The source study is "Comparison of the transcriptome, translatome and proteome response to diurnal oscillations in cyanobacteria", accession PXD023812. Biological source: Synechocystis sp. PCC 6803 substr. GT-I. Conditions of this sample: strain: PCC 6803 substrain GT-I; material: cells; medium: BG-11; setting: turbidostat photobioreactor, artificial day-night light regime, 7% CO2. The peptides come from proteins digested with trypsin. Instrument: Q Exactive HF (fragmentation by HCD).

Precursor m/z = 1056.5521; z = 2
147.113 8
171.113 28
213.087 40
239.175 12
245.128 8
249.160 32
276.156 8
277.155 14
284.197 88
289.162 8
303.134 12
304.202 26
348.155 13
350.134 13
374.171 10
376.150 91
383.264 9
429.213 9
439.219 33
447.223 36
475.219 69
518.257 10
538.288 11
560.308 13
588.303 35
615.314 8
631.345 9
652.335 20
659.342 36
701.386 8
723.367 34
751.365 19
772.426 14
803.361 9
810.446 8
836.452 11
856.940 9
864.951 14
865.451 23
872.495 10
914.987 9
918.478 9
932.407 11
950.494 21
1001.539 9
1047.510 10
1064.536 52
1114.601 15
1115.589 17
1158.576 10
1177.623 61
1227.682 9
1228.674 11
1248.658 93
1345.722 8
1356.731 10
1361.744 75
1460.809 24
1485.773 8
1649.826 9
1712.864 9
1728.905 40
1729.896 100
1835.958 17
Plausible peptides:
1. LYPDYVIALNNLANVYEK - high, 99%
Modifications: none
Calculated mass: 2111.0939 Da
Precursor error: -2.0 ppm
Matched intensity: 58%
Bond coverage: 14 of 17
Organism: Synechocystis sp.
Residues whose order the peaks leave open: L1-Y2, P3-Y5
Peaks accounted for: y1+ 147.113 | a2+ 249.160 | y2+ 276.156 | b2+ 277.155 | internal-VIA 284.197 | internal-YPD 376.150 | y3+ 439.219 | internal-PDYV 475.219 | y4+ 538.288 | internal-PDYVI 588.303 | y5+ 652.335 | internal-PDYVIA 659.342 | y6+ 723.367 | b6+ 751.365 | y7+ 836.452 | y16++ 918.478 | y8+ 950.494 | y9-NH3+ 1047.510 | y9+ 1064.536 | y10+ 1177.623 | y11+ 1248.658 | y12+ 1361.744 | y13+ 1460.809 | y16+ 1835.958